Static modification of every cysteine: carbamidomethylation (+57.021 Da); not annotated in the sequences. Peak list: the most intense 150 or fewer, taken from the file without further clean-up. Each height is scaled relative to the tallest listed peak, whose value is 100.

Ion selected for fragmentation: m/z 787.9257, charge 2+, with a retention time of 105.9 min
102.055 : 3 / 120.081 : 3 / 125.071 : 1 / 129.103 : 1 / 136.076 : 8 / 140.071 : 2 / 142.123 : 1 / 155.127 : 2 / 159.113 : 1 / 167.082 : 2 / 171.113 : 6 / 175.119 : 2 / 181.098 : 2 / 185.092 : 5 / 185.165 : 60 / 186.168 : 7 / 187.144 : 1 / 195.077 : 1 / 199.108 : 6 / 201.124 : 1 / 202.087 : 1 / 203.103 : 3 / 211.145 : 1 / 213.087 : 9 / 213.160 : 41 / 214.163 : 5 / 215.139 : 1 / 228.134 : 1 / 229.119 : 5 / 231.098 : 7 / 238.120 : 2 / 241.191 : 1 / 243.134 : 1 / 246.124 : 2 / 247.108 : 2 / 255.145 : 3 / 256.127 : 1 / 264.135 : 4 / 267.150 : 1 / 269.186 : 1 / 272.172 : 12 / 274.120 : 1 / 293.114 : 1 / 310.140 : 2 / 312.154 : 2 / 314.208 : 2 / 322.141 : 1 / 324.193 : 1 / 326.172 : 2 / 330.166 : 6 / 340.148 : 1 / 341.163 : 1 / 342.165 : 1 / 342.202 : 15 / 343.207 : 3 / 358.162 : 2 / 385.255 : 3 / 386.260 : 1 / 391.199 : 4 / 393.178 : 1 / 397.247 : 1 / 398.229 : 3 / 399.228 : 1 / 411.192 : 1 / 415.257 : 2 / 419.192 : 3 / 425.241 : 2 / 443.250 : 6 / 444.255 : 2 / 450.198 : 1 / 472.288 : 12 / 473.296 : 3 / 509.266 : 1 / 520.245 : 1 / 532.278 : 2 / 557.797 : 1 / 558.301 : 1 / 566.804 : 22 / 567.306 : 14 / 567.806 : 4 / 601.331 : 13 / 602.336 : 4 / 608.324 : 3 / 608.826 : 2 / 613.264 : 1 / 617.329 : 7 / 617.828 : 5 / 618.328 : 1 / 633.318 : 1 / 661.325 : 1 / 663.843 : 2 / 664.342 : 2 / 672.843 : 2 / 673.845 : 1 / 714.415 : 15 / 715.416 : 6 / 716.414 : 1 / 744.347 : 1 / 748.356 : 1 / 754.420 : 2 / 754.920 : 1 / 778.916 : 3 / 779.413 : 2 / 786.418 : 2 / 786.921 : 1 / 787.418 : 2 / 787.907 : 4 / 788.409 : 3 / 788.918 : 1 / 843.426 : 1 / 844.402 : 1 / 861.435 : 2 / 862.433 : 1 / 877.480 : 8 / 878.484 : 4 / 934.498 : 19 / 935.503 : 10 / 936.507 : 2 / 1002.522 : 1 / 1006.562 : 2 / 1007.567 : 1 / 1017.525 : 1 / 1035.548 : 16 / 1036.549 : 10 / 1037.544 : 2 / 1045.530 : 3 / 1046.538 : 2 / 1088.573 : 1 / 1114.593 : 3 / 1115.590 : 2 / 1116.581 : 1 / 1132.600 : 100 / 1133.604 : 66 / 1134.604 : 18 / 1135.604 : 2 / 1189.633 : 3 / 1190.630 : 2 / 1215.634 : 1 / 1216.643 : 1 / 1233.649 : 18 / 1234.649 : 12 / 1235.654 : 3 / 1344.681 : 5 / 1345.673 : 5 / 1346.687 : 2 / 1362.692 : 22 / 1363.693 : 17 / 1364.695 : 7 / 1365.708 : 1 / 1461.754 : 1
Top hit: LVETPTGYIESLPR
Assignment confidence: 99%
Other contenders: none close
Mods: none; Calculated monoisotopic mass: 1573.8352 Da; Share of listed intensity explained: 88%; Bonds covered: 13 of 13; Protein match: Nucleosome assembly protein 1-like 1 (NAP1L1, P55209); Protein positions: 59-72; Protein's organism: Homo sapiens
Peaks accounted for:
| m/z | ion |
|---|---|
| 1132.600 | y(10)+ |
| 1133.604 | y(10)+ M+1 |
| 185.165 | a(2)+ |
| 213.160 | b(2)+ |
| 1362.692 | y(12)+ |
| 566.804 | y(10)++ |
| 934.498 | y(8)+ |
| 1233.649 | y(11)+ |
| 1134.604 | y(10)+ M+2 |
| 1363.693 | y(12)+ M+1 |
| 1035.548 | y(9)+ |
| 714.415 | y(6)+ |
| 342.202 | b(3)+ |
| 567.306 | y(10)++ M+1 |
| 601.331 | y(5)+ |
| 1234.649 | y(11)+ M+1 |
| 272.172 | y(2)+ |
| 472.288 | y(4)+ |
| 1036.549 | y(9)+ M+1 |
| 935.503 | y(8)+ M+1 |
| 213.087 | int(ET-H2O) |
| 877.480 | y(7)+ |
| 136.076 | immonium Y |
| 231.098 | int(ET) |
| 617.329 | y(11)++ |
| 1364.695 | y(12)+ M+2 |
| 186.168 | a(2)+ M+1 |
| 199.108 | int(TP) |
| 171.113 | int(TP-CO) |
| 330.166 | int(VET) |
| 443.250 | b(4)+ |
| 715.416 | y(6)+ M+1 |
| 214.163 | b(2)+ M+1 |
| 617.828 | y(11)++ M+1 |
| 1344.681 | y(12)-H2O+ |
| 1345.673 | y(12)-H2O+ M+1 |
| 229.119 | int(VE) |
| 878.484 | y(7)+ M+1 |
| 602.336 | y(5)+ M+1 |
| 567.806 | y(10)++ M+2 |
| 255.145 | y(2)-NH3+ |
| 1114.593 | y(10)-H2O+ |
| 419.192 | int(PTGY) |
| 778.916 | prec-H2O++ |
| 385.255 | y(3)+ |
| 203.103 | int(ET-CO) |
| 1235.654 | y(11)+ M+2 |
| 343.207 | b(3)+ M+1 |
| 473.296 | y(4)+ M+1 |
| 102.055 | immonium E |
| 608.324 | y(11)-H2O++ |
| 312.154 | int(VET-H2O) |
| 1115.590 | y(10)-H2O+ M+1 |
| 425.241 | b(4)-H2O+ |
| 779.413 | prec-H2O++ M+1 |
| 314.208 | a(3)+ |
| 1135.604 | y(10)+ M+3 |
| 175.119 | y(1)+ |
| 1037.544 | y(9)+ M+2 |
| 608.826 | y(11)-H2O++ M+1 |
| 672.843 | y(12)-H2O++ |
| 181.098 | int(TP-H2O) |
| 861.435 | b(8)+ |
| 444.255 | b(4)+ M+1 |
| 532.278 | int(PTGYI) |
| 1346.687 | y(12)-H2O+ M+2 |
| 936.507 | y(8)+ M+2 |
| 415.257 | a(4)+ |
| 243.134 | int(IE) |
| 215.139 | int(IE-CO) |
| 324.193 | b(3)-H2O+ |
| 201.124 | int(SL) |
| 843.426 | b(8)-H2O+ |
| 557.797 | y(10)-H2O++ |
| 1215.634 | y(11)-H2O+ |
| 558.301 | y(10)-H2O++ M+1 |
| 716.414 | y(6)+ M+2 |
| 1216.643 | y(11)-H2O+ M+1 |
| 862.433 | b(8)+ M+1 |
| 1461.754 | y(13)+ |
| 322.141 | int(TGY) |
| 211.145 | int(LP) |
| 1365.708 | y(12)+ M+3 |
| 618.328 | y(11)++ M+2 |
| 386.260 | y(3)+ M+1 |

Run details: The biological material was derived from Homo sapiens. Sample conditions: material: cultured cells; method: SILAC triplex (light, medium, heavy), Q Exactive HCD DDA; mixed cell types: embryonic stem cells, embryonic stem cell-derived MSC, bone marrow-derived MSC; extract: cytosolic protein fraction; fraction: 2. Fragmentation was done with HCD.